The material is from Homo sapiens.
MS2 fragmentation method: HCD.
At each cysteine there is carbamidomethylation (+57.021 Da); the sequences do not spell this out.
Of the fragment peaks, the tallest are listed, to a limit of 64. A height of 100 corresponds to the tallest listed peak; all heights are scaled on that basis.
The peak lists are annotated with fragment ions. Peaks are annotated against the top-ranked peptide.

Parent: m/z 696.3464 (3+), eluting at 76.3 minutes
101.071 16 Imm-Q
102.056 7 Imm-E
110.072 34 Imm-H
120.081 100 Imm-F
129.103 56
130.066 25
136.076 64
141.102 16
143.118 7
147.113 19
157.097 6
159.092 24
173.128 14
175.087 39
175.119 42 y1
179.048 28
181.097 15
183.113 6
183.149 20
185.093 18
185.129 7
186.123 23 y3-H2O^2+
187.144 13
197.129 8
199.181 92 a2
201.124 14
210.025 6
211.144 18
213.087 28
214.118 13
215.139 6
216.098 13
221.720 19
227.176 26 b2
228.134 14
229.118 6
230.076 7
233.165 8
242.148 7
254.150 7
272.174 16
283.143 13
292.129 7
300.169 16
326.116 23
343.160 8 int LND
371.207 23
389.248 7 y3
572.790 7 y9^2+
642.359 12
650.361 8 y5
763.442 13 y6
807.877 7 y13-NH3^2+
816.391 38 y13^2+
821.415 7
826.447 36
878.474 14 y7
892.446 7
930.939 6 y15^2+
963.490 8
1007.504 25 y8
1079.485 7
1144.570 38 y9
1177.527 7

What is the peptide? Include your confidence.
* ILNDPDFQHEDLNFLTR - almost certain

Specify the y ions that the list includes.
y1, y3, y5, y6, y7, y8, y9, y13 and y15.

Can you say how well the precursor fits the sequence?
The calculated m/z is 696.3446, so the error is +2.6 ppm.